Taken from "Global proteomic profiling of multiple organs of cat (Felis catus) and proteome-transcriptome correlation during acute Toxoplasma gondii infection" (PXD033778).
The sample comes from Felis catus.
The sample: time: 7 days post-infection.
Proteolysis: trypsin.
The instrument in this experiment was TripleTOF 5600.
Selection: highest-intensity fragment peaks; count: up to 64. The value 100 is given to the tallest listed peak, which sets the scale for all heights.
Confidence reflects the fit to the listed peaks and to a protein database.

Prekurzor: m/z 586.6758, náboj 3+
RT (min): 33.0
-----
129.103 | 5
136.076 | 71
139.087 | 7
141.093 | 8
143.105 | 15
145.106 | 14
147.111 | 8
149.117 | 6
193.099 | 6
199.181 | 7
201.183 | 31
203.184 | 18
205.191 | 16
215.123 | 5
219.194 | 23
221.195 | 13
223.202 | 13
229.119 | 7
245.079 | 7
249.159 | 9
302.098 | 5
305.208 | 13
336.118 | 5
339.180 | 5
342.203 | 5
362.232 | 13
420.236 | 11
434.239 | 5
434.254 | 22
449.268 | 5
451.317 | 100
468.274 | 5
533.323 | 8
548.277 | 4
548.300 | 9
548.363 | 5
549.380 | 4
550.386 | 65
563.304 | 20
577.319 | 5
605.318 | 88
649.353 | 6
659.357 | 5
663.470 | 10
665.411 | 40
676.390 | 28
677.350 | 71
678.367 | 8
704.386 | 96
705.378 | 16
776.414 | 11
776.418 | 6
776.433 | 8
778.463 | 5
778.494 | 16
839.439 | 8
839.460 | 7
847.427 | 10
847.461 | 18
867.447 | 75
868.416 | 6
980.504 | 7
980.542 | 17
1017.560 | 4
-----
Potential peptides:
  [iTRAQ8plex]-ENGVYLIDVK[iTRAQ8plex] (confidence 99%)
Modified residues: an iTRAQ 8-plex tag on the N-terminus and an iTRAQ 8-plex tag on K10 | Chemical formula: C66[13C]14H132N18[15N]2O23 | Mass error: -7.3 ppm | Cleavages seen: 9 of 9 | Species: Felis catus | Precursor neutral mass: 1757.006 Da | Residues the ladder does not order: none
Annotated peaks: 136.076 imm Y; 229.119 int ID; 342.203 int LID; 434.254 b1; 451.317 y1; 548.300 b2; 550.386 y2; 577.319 a3; 605.318 b3; 665.411 y3; 676.390 a4; 704.386 b4; 778.494 y4; 867.447 b5; 980.542 b6